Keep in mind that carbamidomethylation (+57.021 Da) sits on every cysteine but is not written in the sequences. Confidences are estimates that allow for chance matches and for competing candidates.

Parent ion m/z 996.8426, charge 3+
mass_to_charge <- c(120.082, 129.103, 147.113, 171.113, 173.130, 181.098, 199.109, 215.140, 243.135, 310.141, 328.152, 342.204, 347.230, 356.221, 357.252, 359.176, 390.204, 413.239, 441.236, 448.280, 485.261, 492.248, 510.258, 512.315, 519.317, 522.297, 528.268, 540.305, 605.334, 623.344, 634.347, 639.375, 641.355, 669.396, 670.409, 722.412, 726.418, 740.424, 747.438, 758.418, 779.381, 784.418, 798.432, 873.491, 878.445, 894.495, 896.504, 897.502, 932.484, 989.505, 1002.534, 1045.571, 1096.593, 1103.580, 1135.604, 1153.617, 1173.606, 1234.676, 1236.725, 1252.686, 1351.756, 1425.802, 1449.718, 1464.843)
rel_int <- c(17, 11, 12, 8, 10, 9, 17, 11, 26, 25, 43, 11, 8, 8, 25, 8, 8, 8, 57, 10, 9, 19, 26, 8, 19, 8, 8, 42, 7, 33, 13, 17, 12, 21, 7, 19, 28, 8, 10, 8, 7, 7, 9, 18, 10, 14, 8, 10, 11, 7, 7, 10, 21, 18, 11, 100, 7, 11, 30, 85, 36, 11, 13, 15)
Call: LEIELAEVEM[Oxidation]PGLVSCVTEFGPSQPLK
Confidence: very high, 99%
Modified residues: oxidation on M10 | Molecular formula: C132H214N30O44S2 | Precursor mass error: +6.3 ppm | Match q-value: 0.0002
Annotation:
mz,ion
147.113,y1
357.252,y3
669.396,y6
726.418,y7
873.491,y8
1002.534,y9
1103.580,y10
1449.718,y13
243.135,b2
356.221,b3
485.261,b4
798.432,b7
897.502,b8
129.103,y1-H2O
215.140,a2
413.239,int. LAEV
120.082,imm F

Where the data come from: Sample from Arabidopsis thaliana. Recorded for this sample: strain: Col-0; genotype: wild type; material: seedlings (cotyledons); treatment: none (no lincomycin); time: 6 days after sowing; extract: soluble protein fraction. Digestion enzyme: trypsin. MS used: Q Exactive.